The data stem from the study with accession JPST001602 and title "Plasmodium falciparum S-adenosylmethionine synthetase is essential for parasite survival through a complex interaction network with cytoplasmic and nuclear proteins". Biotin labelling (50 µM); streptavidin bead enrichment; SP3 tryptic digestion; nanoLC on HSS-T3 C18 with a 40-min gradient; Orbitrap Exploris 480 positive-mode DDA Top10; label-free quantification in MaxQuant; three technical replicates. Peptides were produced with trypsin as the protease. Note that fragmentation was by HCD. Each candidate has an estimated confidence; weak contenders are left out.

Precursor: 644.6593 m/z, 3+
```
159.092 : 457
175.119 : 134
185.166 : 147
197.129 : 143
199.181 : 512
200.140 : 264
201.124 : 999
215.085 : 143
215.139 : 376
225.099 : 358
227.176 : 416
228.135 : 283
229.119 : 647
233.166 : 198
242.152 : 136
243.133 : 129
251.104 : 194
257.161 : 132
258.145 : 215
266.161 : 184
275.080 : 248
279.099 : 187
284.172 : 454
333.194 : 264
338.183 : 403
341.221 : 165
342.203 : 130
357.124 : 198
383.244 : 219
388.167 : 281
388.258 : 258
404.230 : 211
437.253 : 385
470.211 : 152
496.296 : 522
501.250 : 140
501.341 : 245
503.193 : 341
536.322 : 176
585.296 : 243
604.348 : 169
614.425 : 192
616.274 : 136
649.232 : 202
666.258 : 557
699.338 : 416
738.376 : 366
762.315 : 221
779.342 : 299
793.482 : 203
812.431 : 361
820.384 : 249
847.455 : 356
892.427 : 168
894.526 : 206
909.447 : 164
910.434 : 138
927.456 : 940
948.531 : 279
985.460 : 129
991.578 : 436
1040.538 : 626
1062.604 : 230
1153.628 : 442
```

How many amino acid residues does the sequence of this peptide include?
16 residues.

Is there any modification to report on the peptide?
Yes, it has carbamidomethylation on C3.

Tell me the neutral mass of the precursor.
Take the m/z, subtract 1.00728, multiply what remains by 3, and you get 1930.956 Da.

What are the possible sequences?
YDC[Carbamidomethyl]NLIIIDLNSDVHK
Estimated probability: 0.99

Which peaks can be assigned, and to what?
927.46  y8
1040.54  y9
666.26  b5
284.17  y2
1153.63  y10
699.34  y6
812.43  y7
503.19  DC[Carbamidomethyl]NL internal
779.34  b6
388.17  C[Carbamidomethyl]NL internal
585.30  y5
762.32  b6-17
383.24  y3
649.23  b5-17
251.10  a2
279.10  b2
266.16  y2-18
892.43  b7
341.22  NLI internal
909.45  y8-18
501.25  C[Carbamidomethyl]NLI internal
910.43  y8-17
342.20  IID internal
Another precursor seems to contribute: SHIVVSDMDANFIILQK (3+, m/z 644.01): b2 225.10, b3 338.18, y3 388.26, b4 437.25, y4 501.34, b5 536.32, y5 614.43, b7 738.38